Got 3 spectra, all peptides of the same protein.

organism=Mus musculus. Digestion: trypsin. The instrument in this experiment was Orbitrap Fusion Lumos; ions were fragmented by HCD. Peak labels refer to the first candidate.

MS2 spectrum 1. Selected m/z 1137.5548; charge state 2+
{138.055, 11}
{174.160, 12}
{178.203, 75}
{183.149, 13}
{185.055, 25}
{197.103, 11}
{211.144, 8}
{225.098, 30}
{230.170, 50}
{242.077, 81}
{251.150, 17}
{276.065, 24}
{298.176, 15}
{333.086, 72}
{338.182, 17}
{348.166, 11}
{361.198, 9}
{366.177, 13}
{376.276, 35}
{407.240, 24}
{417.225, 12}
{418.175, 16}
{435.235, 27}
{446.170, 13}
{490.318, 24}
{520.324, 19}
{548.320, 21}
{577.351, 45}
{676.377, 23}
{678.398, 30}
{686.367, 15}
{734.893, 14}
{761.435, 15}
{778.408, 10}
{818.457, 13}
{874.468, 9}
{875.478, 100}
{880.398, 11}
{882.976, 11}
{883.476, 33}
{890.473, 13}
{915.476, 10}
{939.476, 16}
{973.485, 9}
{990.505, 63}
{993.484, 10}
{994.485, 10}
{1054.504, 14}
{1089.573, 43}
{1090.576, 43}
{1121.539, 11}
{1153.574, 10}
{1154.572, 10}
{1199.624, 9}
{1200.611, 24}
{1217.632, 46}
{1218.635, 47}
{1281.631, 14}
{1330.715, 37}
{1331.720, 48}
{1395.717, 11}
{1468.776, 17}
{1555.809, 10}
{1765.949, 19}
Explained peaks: 230.170 -> cleaved tag | 276.065 -> b(2) | 298.176 -> int(PLS) | 333.086 -> b(3) | 338.182 -> int(LSH) | 376.276 -> y(1) | 418.175 -> a(4) | 435.235 -> int(PLSH) | 446.170 -> b(4) | 490.318 -> y(2) | 548.320 -> int(PLSHL) | 577.351 -> y(3) | 676.377 -> int(PLSHLQ) | 678.398 -> y(4) | 761.435 -> y(5)-CH4SO | 818.457 -> y(6)-CH4SO | 875.478 -> y(7)-CH4SO | 880.398 -> b(8) | 939.476 -> y(7) | 990.505 -> y(8)-CH4SO | 993.484 -> b(9) | 994.485 -> b(9) M+1 | 1054.504 -> y(8) | 1089.573 -> y(9)-CH4SO | 1090.576 -> y(9)-CH4SO M+1 | 1121.539 -> b(10) | 1153.574 -> y(9) | 1154.572 -> y(9) M+1 | 1217.632 -> y(10)-CH4SO | 1218.635 -> y(10)-CH4SO M+1 | 1281.631 -> y(10) | 1330.715 -> y(11)-CH4SO | 1331.720 -> y(11)-CH4SO M+1
Candidate: DC(cam)GIPLSHLQVDGGM(ox)TSNK(tmt) (prob. 0.99)

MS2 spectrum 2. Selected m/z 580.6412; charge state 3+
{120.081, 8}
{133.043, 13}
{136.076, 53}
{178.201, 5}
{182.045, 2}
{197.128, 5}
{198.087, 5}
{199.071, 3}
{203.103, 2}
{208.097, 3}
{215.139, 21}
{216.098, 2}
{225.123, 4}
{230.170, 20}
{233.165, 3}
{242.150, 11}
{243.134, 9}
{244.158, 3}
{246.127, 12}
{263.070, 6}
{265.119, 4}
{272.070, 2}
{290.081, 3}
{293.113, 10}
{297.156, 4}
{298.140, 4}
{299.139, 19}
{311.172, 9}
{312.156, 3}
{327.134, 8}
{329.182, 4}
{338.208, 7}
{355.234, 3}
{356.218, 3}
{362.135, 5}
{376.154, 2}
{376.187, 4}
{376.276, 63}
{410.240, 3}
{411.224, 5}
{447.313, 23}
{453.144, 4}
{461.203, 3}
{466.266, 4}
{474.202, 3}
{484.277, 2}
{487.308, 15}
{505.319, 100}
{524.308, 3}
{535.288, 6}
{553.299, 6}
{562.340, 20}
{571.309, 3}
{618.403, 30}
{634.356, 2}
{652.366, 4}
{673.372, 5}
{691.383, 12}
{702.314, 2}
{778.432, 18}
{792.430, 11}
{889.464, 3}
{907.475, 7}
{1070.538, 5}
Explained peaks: 133.043 -> immonium C(cam) | 136.076 -> immonium Y | 198.087 -> int(QS-H2O) | 215.139 -> a(2) | 216.098 -> int(QS) | 225.123 -> b(2)-H2O | 230.170 -> cleaved tag | 242.150 -> int(LQ) | 243.134 -> b(2) | 244.158 -> y(2)-H2O 2+ | 265.119 -> int(YE-CO) | 272.070 -> int(EC(cam)-H2O) | 290.081 -> int(EC(cam)) | 293.113 -> int(YE) | 311.172 -> int(LQS-H2O) | 329.182 -> int(LQS) | 338.208 -> b(3)-H2O | 355.234 -> int(ILQ) | 356.218 -> b(3) | 376.276 -> y(1) | 453.144 -> int(YEC(cam)) | 466.266 -> b(4)-H2O | 484.277 -> b(4) | 487.308 -> y(2)-H2O | 505.319 -> y(2) | 553.299 -> b(5)-H2O | 571.309 -> b(5) | 618.403 -> y(3) | 652.366 -> b(6)-H2O | 778.432 -> y(4) | 889.464 -> y(5)-H2O | 907.475 -> y(5) | 1070.538 -> y(6)
Candidate: EILQSVYEC(cam)IEK(tmt) (prob. 0.99)

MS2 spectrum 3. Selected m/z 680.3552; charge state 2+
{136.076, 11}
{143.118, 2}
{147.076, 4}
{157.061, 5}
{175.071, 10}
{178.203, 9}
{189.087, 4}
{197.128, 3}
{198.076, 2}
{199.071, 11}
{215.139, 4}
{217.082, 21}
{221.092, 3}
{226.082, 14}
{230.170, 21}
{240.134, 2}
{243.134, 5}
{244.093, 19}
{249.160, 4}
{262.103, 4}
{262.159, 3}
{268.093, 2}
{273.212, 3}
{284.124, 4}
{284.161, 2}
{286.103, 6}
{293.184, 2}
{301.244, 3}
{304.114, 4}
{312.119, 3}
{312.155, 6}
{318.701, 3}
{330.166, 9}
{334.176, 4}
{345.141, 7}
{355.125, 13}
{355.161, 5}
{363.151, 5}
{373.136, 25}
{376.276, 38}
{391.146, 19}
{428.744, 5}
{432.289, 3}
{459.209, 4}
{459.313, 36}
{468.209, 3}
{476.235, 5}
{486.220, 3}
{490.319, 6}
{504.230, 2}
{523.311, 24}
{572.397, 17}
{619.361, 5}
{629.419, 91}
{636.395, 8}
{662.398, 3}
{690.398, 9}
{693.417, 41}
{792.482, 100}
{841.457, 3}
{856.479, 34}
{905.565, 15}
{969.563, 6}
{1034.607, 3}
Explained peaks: 136.076 -> immonium Y | 147.076 -> a(2) | 157.061 -> b(2)-H2O | 175.071 -> b(2) | 230.170 -> cleaved tag | 244.093 -> b(3)-H2O | 262.103 -> b(3) | 286.103 -> int(SSE-H2O) | 304.114 -> int(SSE) | 312.155 -> int(SEI-H2O) | 330.166 -> int(SEI) | 334.176 -> int(IYG) | 363.151 -> a(4) | 373.136 -> b(4)-H2O | 376.276 -> y(1) | 391.146 -> b(4) | 428.744 -> y(5) 2+ | 459.313 -> y(2)-CH4SO | 476.235 -> a(5) | 486.220 -> b(5)-H2O | 504.230 -> b(5) | 523.311 -> y(2) | 572.397 -> y(3)-CH4SO | 629.419 -> y(4)-CH4SO | 636.395 -> y(3) | 693.417 -> y(4) | 792.482 -> y(5)-CH4SO | 856.479 -> y(5) | 905.565 -> y(6)-CH4SO | 969.563 -> y(6) | 1034.607 -> y(7)-CH4SO
Candidate: SSSEIYGLM(ox)K(tmt) (prob. 0.99)

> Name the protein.
Glycerol kinase (Gk, Q64516).

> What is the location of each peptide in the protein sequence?
EILQSVYECIEK (59-70), SSSEIYGLMK (235-244), DCGIPLSHLQVDGGMTSNK (420-438).

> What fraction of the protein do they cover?
The protein has 559 residues and they cover 41 of them (7%).